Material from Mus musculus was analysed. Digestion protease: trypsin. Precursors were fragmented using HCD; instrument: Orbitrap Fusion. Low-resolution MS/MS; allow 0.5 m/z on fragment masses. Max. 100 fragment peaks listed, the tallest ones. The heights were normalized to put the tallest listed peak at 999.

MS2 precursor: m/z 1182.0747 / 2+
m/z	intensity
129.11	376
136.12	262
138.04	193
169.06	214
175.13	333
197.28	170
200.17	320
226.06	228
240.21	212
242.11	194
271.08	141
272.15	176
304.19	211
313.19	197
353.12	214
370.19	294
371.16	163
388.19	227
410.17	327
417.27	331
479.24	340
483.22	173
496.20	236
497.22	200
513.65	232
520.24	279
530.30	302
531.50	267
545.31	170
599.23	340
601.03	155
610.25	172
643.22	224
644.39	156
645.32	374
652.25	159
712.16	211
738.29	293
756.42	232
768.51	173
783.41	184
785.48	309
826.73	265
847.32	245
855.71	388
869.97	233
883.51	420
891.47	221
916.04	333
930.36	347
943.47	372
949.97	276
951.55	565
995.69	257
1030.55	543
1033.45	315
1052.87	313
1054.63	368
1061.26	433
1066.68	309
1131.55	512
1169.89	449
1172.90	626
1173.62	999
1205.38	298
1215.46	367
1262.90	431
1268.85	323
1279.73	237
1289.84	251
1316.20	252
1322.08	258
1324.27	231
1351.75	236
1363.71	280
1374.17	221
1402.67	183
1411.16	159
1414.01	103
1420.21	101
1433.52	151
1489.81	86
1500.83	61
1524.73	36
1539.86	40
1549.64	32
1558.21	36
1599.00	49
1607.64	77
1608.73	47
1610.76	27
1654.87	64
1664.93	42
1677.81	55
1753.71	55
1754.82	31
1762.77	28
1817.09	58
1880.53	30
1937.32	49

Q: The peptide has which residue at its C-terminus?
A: Arginine, symbol R.

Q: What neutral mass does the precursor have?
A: The m/z less the proton mass (1.00728), all multiplied by 2, is 2362.135 Da.

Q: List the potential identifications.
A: QLQGSIEDETMTSGQIDLLER [99%]

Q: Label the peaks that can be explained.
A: 175.13 y1; 242.11 b2; 304.19 y2; 353.12 b3-NH3; 370.19 b3; 410.17 b4-NH3; 417.27 y3; 496.20 b5-H2O; 530.30 y4; 610.25 b6-NH3; 645.32 y5; 738.29 b7-H2O; 756.42 b7; 943.47 y8; 1030.55 y9; 1131.55 y10; 1172.90 precursor-H2O++; 1363.71 y12; 1402.67 b13-H2O; 1607.64 y14; 1608.73 y14 isotope